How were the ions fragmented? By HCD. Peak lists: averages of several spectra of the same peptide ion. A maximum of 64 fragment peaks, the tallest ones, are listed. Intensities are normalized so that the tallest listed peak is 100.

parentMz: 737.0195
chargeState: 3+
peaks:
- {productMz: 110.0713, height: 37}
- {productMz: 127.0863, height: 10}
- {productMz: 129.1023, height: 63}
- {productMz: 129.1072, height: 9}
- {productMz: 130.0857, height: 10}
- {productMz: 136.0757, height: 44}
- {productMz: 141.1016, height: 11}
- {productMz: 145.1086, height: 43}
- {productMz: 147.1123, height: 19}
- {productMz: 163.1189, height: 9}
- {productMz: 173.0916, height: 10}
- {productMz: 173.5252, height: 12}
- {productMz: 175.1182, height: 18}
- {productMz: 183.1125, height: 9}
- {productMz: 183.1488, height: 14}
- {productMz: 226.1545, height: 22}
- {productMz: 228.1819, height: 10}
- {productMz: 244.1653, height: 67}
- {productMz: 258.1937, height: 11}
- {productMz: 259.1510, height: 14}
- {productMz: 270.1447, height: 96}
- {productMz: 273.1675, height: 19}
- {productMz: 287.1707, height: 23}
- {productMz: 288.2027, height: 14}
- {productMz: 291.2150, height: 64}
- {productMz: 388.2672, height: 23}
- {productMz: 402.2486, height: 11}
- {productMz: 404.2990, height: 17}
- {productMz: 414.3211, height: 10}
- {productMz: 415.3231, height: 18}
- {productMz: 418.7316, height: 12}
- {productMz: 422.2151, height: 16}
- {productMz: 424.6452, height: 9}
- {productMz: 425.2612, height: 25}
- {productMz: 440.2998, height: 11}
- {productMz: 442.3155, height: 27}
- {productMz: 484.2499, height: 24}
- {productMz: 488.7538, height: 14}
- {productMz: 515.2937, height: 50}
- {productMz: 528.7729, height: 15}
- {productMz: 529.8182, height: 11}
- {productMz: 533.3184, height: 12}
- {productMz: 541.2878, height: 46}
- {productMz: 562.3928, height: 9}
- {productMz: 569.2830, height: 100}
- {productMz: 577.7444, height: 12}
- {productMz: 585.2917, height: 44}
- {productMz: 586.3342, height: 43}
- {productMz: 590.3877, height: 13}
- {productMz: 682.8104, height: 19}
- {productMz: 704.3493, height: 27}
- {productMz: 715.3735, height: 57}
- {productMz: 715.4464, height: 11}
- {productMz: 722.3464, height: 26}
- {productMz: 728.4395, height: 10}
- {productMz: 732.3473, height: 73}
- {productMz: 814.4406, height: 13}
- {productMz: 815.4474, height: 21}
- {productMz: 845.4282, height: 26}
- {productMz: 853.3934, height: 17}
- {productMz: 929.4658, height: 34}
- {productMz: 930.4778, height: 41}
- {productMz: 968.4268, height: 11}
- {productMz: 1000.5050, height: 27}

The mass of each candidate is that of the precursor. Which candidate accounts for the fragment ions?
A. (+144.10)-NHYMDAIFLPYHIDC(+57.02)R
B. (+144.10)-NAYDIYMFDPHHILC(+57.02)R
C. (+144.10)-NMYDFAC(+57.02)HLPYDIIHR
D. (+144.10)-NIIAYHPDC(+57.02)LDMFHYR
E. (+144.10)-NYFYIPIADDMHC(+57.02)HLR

Option E.

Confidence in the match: confident, 99%
Annotated peaks:
* 110.0713 = Imm-H
* 136.0757 = Imm-Y
* 145.1086 = tag ion
* 175.1182 = y1
* 259.1510 = b1
* 288.2027 = y2
* 422.2151 = b2
* 425.2612 = y3
* 541.2878 = a3
* 569.2830 = b3
* 577.7444 = y9²⁺
* 585.2917 = y4
* 682.8104 = y11²⁺
* 704.3493 = a4
* 722.3464 = y5
* 732.3473 = b4
* 845.4282 = b5
* 853.3934 = y6
* 968.4268 = y7